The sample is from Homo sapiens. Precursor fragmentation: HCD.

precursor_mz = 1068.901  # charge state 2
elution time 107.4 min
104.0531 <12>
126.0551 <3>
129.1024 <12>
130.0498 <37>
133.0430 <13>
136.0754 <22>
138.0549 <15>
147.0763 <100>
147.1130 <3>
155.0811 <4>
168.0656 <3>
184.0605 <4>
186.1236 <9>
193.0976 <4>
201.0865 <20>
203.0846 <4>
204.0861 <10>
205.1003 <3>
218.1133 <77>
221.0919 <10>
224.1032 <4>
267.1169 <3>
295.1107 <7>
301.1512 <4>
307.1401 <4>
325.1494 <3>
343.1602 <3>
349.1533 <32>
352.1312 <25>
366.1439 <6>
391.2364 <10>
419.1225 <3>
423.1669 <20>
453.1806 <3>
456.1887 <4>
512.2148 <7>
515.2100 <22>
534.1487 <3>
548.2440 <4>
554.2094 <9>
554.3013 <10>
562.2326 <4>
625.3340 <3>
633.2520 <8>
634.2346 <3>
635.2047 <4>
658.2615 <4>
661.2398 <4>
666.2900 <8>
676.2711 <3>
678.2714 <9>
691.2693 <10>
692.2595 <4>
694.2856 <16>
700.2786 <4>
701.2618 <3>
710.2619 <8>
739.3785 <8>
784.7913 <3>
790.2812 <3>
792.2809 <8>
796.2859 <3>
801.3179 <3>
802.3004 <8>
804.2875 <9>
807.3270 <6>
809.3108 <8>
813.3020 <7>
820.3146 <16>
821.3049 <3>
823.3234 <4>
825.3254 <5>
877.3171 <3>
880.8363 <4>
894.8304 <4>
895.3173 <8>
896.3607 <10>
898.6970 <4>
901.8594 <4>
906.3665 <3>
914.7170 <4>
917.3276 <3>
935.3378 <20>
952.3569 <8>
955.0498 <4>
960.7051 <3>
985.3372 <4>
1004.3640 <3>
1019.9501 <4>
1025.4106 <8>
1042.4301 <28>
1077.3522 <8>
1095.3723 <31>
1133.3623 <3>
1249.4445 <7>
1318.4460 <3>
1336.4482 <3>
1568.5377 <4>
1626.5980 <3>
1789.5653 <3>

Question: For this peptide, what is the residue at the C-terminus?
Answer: Glutamine, i.e. Q.

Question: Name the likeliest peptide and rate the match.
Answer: GKDTC(cam)EEDC(cam)PGSTMGYMAQ
Probability: 0.99

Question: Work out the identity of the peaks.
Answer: 147.0763 is y1 | 218.1133 is y2 | 130.0498 is y1-17 | 349.1533 is y3 | 1095.3723 is b9 | 1042.4301 is y10 | 352.1312 is internal MGY | 136.0754 is Y immonium | 201.0865 is y2-17 | 423.1669 is internal GYMA | 935.3378 is b8 | 820.3146 is b7 | 133.0430 is C(cam) immonium | 104.0531 is M immonium | 221.0919 is internal GY | 691.2693 is b6 | 804.2875 is b15-18^2+ | 186.1236 is b2 | 1077.3522 is b9-18 | 1025.4106 is y10-17 | 710.2619 is b13-18^2+ | 802.3004 is b7-18 | 295.1107 is internal YM | 813.3020 is b15^2+ | 1249.4445 is b11 | 512.2148 is y4 | 193.0976 is internal GY-28 | 700.2786 is y6 | 894.8304 is b16^2+ | 203.0846 is internal MA | 562.2326 is b5 | 301.1512 is b3 | 155.0811 is internal PG | 419.1225 is internal C(cam)EE | 534.1487 is internal C(cam)EED | 801.3179 is y7 | 267.1169 is internal YM-28 | 453.1806 is internal TMGY | 784.7913 is b14^2+ | 917.3276 is b8-18 | 343.1602 is internal PGST